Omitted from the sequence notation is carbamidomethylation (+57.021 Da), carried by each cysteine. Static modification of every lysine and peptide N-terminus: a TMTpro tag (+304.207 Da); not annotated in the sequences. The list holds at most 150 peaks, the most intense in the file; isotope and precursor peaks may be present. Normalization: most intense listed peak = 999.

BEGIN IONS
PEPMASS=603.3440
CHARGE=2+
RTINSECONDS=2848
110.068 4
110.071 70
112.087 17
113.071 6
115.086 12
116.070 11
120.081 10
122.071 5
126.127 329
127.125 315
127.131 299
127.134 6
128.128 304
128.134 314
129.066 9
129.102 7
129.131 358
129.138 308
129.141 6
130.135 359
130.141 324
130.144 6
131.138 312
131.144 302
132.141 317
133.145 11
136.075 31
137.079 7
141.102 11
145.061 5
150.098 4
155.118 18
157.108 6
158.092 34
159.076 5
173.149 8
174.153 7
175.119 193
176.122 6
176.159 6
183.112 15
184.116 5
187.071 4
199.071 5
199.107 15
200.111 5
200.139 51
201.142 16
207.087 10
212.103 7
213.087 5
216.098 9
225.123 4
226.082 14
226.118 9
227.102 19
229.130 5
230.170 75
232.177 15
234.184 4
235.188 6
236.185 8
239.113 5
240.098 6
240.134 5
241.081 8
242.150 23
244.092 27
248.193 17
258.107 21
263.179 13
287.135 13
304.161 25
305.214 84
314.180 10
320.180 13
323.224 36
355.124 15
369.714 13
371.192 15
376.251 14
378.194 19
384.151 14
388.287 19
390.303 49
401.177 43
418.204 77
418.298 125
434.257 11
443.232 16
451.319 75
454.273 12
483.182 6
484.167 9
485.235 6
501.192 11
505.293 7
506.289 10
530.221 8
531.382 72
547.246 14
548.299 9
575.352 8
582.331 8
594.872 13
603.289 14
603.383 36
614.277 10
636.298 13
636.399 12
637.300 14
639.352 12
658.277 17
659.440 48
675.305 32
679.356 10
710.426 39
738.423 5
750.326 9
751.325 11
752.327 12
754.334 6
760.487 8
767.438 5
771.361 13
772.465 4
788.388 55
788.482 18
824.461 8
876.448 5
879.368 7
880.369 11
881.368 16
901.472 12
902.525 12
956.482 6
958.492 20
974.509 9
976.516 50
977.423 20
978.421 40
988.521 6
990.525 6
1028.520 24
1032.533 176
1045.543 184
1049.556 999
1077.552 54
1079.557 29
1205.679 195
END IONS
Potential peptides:
1. IIQENER (prob. 0.99)
Modifications: only the fixed ones
Neutral mass: 1204.673 Da
Peak annotations:
175.119,y1
304.161,y2
418.204,y3
547.246,y4
675.305,y5
788.388,y6
418.298,b1
531.382,b2
659.440,b3
788.482,b4
902.525,b5
157.108,y1-H2O
158.092,y1-NH3
287.135,y2-NH3
401.177,y3-NH3
530.221,y4-NH3
658.277,y5-NH3
771.361,y6-NH3
390.303,a1
760.487,a4
1205.679,precursor
371.192,internal IQE
485.235,internal IQEN
501.192,internal QENE
112.087,imm R-NH3
305.214,cleaved tag
126.127,reporter ion
127.125,reporter ion
127.131,reporter ion
127.134,reporter ion
128.128,reporter ion
128.134,reporter ion
129.131,reporter ion
129.138,reporter ion
129.141,reporter ion
130.135,reporter ion
130.141,reporter ion
130.144,reporter ion
131.138,reporter ion
131.144,reporter ion
132.141,reporter ion
133.145,reporter ion
176.122,y1 isotope

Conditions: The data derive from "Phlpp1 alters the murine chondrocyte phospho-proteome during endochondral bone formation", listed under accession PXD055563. The sample is from Mus musculus. Conditions of this sample: material: chondrocytes; extract: total protein (unenriched); fraction: 09. Digestion enzyme: trypsin. The mass spectrometer used for acquisition was Orbitrap Fusion Lumos.